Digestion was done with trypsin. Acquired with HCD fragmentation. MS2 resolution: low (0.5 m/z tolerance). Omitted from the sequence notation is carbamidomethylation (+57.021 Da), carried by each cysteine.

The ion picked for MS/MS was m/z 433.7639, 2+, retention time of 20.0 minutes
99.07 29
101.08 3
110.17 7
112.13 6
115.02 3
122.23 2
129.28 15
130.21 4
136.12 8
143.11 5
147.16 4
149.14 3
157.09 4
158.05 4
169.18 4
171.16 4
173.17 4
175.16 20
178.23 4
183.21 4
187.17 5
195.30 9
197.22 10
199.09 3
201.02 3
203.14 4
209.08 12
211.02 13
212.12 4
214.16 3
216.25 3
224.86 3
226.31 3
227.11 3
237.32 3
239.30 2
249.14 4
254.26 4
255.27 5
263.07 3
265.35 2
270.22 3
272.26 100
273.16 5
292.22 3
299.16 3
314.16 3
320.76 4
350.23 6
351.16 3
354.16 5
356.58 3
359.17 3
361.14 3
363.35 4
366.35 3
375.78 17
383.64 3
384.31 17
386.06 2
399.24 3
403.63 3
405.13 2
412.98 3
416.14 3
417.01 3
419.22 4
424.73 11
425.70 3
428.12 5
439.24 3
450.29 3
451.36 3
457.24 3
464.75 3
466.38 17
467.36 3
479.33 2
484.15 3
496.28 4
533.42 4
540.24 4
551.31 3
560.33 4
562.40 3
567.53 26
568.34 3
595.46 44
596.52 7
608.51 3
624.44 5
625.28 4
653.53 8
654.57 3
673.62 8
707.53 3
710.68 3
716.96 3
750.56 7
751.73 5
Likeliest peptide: VPLREPR
Estimated probability: 95%
Modifications: none
Calculated monoisotopic mass: 865.5134 Da
Matched intensity: 36%
Bond coverage: 4 of 6
Source protein: Polyribonucleotide nucleotidyltransferase (pnp, Q9RSR1)
Residues: 699-705
Neutral mass: 865.513 Da
Fragment ions:
175.16 y1 +R
272.26 y2 +P
197.22 b2 +VP
466.38 b4 +LR
595.46 b5 +E
254.26 y2-H2O
255.27 y2-NH3
169.18 a2
384.31 y3-NH3 or y6^2+
424.73 parent-H2O^2+
467.36 b4 isotope
596.52 b5 isotope